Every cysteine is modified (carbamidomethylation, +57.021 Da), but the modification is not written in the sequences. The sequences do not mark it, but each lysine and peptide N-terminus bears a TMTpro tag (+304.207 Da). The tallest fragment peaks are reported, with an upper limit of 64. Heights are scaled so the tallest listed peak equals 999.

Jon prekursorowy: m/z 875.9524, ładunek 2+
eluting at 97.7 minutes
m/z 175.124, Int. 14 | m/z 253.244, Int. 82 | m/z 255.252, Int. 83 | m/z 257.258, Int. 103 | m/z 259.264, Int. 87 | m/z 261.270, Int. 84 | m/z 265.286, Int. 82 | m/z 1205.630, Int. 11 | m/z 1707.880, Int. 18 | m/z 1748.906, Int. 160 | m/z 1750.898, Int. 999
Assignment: DITLECVSAGEPR (toss-up)
Neutral mass: 1749.890 Da
Fragment assignments:
m/z 175.124, Int. 14 unassigned | m/z 253.244, Int. 82 unassigned | m/z 255.252, Int. 83 unassigned | m/z 257.258, Int. 103 unassigned | m/z 259.264, Int. 87 unassigned | m/z 261.270, Int. 84 unassigned | m/z 265.286, Int. 82 unassigned | m/z 1205.630, Int. 11 unassigned | m/z 1707.880, Int. 18 unassigned | m/z 1748.906, Int. 160 unassigned | m/z 1750.898, Int. 999 p+

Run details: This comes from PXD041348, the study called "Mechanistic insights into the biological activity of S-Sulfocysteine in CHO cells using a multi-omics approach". This sample is of Cricetulus griseus origin. Sample conditions: run type: fraction series; strain: CHO-K1 GS; material: cells; extract: tryptic peptides, high pH reversed-phase fraction; fraction: fraction 1. For digestion, trypsin was used. Instrument | timsTOF Pro.